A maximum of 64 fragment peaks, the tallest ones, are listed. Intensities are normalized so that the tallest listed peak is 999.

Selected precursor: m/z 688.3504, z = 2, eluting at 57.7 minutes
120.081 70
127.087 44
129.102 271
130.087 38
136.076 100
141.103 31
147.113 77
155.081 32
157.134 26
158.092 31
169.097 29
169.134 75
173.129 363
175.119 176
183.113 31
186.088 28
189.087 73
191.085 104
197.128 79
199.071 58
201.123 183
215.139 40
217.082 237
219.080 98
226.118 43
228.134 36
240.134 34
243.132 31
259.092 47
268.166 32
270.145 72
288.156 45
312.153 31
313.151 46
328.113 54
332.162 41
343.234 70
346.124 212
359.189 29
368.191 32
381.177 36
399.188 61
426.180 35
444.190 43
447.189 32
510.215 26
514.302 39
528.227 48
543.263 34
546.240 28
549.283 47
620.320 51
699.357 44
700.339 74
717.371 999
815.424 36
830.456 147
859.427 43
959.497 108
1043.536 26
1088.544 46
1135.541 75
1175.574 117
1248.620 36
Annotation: 141.103 (PA-CO internal), 158.092 (y1-NH3), 169.097 (PA internal), 173.129 (a2), 175.119 (y1), 183.113 (b2-H2O), 189.087 (SE-CO internal), 191.085 (SM-CO internal), 199.071 (SE-H2O internal), 201.123 (b2), 215.139 (EI-CO internal), 217.082 (SE internal), 219.080 (SM internal), 226.118 (PAG internal), 243.132 (EI internal), 259.092 (EE internal), 270.145 (b3-H2O), 288.156 (b3), 313.151 (PAGS internal), 328.113 (SEE-H2O internal), 346.124 (SEE internal), 359.189 (y7++), 399.188 (b4-H2O), 444.190 (PAGSM internal), 528.227 (b5-H2O), 543.263 (PAGSMV internal), 546.240 (b5), 549.283 (y5), 620.320 (y6), 699.357 (y7-H2O), 700.339 (y7-NH3), 717.371 (y7), 830.456 (y8), 959.497 (y9), 1088.544 (y10), 1175.574 (y11)
Best match: SLSEEIPAGSMVR (prob. 99%)
PTMs: none
Elemental formula: C57H98N16O21S
Calculated mass: 1374.6813 Da
Mass error: +3.6 ppm
Intensity explained: 72%
Neutral mass: 1374.686 Da

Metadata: This one is from Treponema denticola ATCC 35405. Digest: trypsin. The measurements were made on Q Exactive.